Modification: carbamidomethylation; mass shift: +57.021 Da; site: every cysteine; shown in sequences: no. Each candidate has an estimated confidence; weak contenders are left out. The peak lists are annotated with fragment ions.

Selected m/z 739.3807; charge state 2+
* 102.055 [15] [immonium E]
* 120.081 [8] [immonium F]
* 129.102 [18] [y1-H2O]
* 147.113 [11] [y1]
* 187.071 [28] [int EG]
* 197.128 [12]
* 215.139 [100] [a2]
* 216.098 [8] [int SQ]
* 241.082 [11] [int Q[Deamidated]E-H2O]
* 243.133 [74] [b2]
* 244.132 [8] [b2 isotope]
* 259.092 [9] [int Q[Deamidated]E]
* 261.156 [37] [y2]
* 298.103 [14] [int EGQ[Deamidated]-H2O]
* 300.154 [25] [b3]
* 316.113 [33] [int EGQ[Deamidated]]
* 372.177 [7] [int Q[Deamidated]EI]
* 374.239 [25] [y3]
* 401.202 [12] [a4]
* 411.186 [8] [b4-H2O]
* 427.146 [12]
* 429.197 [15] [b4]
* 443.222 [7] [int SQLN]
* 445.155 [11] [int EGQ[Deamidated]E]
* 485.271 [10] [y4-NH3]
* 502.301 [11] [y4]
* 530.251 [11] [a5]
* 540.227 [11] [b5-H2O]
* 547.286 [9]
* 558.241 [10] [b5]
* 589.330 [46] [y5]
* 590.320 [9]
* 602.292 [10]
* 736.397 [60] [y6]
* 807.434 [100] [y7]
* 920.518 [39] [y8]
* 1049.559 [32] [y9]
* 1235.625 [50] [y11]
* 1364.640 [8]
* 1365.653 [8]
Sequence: LEGQ[Deamidated]EIAFSQLNK, firm
Modified residues: deamidation on Q4
Elemental formula: C65H104N16O23
Error: +0.6 ppm
Intensity explained: 93%
Order taken from the database: L1-E2

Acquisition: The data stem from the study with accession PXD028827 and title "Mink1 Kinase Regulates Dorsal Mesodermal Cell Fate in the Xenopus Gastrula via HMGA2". Sample species: Xenopus tropicalis. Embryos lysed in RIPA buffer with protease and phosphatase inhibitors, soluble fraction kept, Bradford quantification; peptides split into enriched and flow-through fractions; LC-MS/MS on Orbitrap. The sample: material: whole embryo lysate, soluble fraction; genotype: mink1 crispant; treatment: Cas9 with mink1 sgRNA injection; time: stage 12. Instrument | LTQ Orbitrap Elite.